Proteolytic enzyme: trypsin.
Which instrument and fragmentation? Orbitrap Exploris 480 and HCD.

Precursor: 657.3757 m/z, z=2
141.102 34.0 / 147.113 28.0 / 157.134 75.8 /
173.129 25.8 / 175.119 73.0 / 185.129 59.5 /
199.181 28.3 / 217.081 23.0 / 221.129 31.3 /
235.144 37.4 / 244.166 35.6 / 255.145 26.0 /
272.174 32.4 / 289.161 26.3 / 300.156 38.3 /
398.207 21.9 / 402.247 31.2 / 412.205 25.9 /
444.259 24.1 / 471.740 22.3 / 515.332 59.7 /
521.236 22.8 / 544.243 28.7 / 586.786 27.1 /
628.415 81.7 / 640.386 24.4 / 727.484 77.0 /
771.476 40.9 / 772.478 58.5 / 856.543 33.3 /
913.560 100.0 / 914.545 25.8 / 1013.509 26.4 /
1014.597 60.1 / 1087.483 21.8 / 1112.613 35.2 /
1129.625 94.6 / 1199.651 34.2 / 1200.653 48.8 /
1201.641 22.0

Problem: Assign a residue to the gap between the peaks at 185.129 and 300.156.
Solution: The gap is 115.027, which matches aspartate (D), residue mass 115.027.

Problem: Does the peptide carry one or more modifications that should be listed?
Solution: No modifications to list.

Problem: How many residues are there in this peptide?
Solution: Residues: 12.

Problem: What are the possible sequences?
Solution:
1. LADTGEVILINR: 99%

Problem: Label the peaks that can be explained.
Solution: y1 at 175.119, y2 at 289.161, y3 at 402.247, y4 at 515.332, y5 at 628.415, y6 at 727.484, y9 at 1014.597, y10 at 1129.625, y11 at 1200.653, b2 at 185.129, b3 at 300.156, a2 at 157.134, internal DT at 217.081

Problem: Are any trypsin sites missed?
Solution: Missed sites: 0.

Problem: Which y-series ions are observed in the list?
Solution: y1, y2, y3, y4, y5, y6, y9, y10 and y11.